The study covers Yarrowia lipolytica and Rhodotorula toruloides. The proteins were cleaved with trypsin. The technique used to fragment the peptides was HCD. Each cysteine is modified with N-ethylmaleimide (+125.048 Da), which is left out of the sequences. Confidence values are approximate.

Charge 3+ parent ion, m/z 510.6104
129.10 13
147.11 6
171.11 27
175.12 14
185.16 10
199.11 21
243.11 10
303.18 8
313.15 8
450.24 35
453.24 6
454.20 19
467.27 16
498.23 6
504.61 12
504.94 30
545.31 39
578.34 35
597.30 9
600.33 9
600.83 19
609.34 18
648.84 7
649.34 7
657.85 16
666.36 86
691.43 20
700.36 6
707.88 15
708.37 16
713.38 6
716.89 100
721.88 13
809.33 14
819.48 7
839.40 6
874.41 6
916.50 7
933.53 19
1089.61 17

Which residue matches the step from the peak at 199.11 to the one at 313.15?
The gap equals 114.04 and corresponds to asparagine (N), which has a residue mass of 114.04.

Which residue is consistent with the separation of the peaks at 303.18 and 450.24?
Measured gap 147.06 versus residue mass 147.07: a match to phenylalanine (F).

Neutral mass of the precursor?
Evaluating 3 × (m/z − 1.00728) gives 1528.809 Da.

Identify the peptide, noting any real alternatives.
* PTNQGVNQLKFQR 99%

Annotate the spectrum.
  716.89 y12^2+
  666.36 y11^2+
  545.31 y9^2+
  450.24 y3
  578.34 y4
  504.94 precursor-NH3^3+
  171.11 a2
  199.11 b2
  691.43 y5
  933.53 y7
  600.83 y10-NH3^2+
  609.34 y10^2+
  1089.61 y9
  708.37 y12-NH3^2+
  467.27 y7^2+
  657.85 y11-NH3^2+
  707.88 y12-H2O^2+
  175.12 y1
  504.61 precursor-H2O^3+
  243.11 NQ internal
  597.30 b6
  303.18 y2
  313.15 b3
  819.48 y6
  916.50 y7-NH3
  498.23 b5
  839.40 b8

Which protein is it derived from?
Ribosomal protein L15 (Rt10032_c01g0088, A0A511K6U7, Rhodotorula toruloides), residues 84 to 96 (not unique: other genes encoding it, 2).

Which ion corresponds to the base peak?
You are looking at y12^2+ at m/z 716.89, which corresponds to the last 12 residues (TNQGVNQLKFQR), charge 2+.